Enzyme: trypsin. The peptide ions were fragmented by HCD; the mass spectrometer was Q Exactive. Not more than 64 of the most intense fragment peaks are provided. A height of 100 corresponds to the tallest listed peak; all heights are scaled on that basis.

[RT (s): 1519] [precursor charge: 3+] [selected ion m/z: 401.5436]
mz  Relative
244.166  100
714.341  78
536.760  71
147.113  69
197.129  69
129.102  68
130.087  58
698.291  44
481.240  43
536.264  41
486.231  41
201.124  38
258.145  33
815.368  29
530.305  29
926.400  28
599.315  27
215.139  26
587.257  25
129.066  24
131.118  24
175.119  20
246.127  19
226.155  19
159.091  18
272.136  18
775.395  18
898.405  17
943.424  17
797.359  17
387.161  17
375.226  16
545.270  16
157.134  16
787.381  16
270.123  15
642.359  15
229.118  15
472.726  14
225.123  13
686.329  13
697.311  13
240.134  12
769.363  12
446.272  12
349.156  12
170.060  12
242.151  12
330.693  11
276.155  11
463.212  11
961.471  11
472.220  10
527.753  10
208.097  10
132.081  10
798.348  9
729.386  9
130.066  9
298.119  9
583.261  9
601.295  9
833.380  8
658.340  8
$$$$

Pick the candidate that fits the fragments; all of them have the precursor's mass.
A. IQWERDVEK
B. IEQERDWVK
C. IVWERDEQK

The answer is A. Matched b and y ions: 8 for A, 2 for B and 2 for C.

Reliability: 99%
Peak identities:
- y_1-H2O, 129.102
- y_1-NH3, 130.087
- y_1, 147.113
- imm(W), 159.091
- b_2-NH3, 225.123
- b_2, 242.151
- y_2-H2O, 258.145
- y_2, 276.155
- y_3, 375.226
- y_7-NH3²⁺, 472.726
- y_7²⁺, 481.240
- y_8-H2O²⁺, 536.264
- y_8-NH3²⁺, 536.760
- y_8²⁺, 545.270
- internal WERD, 587.257
- y_6, 775.395
- y_7, 961.471